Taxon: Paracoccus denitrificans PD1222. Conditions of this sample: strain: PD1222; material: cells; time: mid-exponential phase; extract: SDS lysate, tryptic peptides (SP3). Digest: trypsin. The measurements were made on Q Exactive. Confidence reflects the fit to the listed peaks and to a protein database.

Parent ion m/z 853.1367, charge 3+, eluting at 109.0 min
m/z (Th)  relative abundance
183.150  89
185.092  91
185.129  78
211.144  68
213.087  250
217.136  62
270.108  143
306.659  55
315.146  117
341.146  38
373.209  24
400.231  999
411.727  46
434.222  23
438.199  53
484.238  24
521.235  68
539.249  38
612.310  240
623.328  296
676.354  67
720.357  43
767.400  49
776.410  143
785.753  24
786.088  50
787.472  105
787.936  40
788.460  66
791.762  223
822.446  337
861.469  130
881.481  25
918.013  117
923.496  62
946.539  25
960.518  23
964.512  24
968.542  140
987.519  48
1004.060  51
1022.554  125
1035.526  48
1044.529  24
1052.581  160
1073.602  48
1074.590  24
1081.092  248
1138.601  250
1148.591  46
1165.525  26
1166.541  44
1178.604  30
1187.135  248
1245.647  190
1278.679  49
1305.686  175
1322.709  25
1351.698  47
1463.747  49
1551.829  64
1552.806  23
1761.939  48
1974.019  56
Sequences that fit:
- ALPDGPATLFLRPADVTPLPDPAGR (probable)
Modified residues: none
Calculated mass: 2556.3700 Da
Mass error: +7.1 ppm
Share of listed intensity explained: 68%
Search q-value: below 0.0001
Organism: Paracoccus denitrificans
Explained peaks: 400.231 -> y4; 822.446 -> y8; 213.087 -> PD internal; 1138.601 -> y22^2; 1081.092 -> y21^2; 1187.135 -> y23^2; 612.310 -> y6; 791.762 -> y23^3; 1305.686 -> y13; 1052.581 -> y20^2; 270.108 -> PDG internal; 968.542 -> y18^2; 861.469 -> y16^2; 1022.554 -> y10; 918.013 -> y17^2; 185.092 -> PD-CO internal; 183.150 -> LP-CO internal; 185.129 -> b2; 211.144 -> LP internal; 923.496 -> y9; 306.659 -> y6^2; 438.199 -> PDGPA internal; 1004.060 -> y19^2; 411.727 -> y8^2; 787.936 -> y15^2; 341.146 -> DGPA internal; 539.249 -> PDGPAT internal; 484.238 -> PADVT internal
Likely also present: WGAFPPVISDDTFVR [z=2] - 315.146 -> b3; 1148.591 -> y10; 1245.647 -> y11; 1463.747 -> y13